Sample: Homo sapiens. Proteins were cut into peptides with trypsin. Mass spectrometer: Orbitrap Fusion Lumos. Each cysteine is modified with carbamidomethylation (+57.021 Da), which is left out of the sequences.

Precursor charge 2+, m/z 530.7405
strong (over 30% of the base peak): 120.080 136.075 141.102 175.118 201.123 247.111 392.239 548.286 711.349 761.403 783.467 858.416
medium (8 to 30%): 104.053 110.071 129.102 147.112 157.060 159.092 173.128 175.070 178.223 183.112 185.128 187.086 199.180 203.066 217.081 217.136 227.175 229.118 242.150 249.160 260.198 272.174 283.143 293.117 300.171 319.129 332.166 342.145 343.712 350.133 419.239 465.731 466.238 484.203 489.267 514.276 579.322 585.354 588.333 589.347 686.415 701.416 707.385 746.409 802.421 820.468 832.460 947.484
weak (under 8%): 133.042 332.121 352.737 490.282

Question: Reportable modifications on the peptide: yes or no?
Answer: Negative.

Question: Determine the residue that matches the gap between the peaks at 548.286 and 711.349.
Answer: The peaks are 163.063 apart, matching tyrosine (Y) with residue mass 163.063.

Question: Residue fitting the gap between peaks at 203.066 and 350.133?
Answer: For a gap of 147.067, the match is phenylalanine (F), with residue mass 147.068.

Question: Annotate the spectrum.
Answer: imm. M 104.05, imm. F 120.08, imm. Y 136.08, a2 175.07, y1 175.12, b2 203.07, b3-H2O 332.12, b3 350.13, y3 419.24, y4 548.29, y5 711.35, y6 858.42

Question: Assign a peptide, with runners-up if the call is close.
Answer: {"SDFYEIMR": "very high, 99%"}

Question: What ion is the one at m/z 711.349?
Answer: m/z 711.349 represents y5, namely the last 5 residues (YEIMR), charge 1+.

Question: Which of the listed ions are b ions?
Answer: b2 and b3.

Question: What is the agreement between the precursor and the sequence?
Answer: Calculation gives m/z 530.7420, hence an error of -2.9 ppm.

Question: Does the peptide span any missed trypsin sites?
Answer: No missed sites.